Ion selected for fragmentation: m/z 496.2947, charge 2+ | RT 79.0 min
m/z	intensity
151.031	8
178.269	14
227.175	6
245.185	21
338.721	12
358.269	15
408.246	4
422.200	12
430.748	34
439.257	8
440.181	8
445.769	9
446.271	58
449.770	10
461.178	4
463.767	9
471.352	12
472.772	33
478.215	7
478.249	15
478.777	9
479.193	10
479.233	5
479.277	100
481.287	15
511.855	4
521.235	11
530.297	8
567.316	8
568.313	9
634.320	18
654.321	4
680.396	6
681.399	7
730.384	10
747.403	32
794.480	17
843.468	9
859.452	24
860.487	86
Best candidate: YGGKDLLLL
How sure: 45%
Other contenders: TFTGNLLII, probability 25%; VYNGSLLLI, probability 15%
Measured neutral mass: 990.575 Da
Fragment ions (top candidate): 245.185 is y2, 358.269 is y3, 471.352 is y4, 521.235 is b5, 634.320 is b6, 747.403 is b7, 860.487 is b8, 430.748 is b8++, 227.175 is y2-H2O, 843.468 is b8-NH3

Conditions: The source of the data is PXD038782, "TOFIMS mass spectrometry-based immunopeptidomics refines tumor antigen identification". Derived from Homo sapiens. Recorded for this sample: extract: HLA ligand immunoaffinity purification; method: Orbitrap Fusion Lumos DDA. The spectra come from peptides that were not subjected to protease digestion. Fragment ions were generated by CID.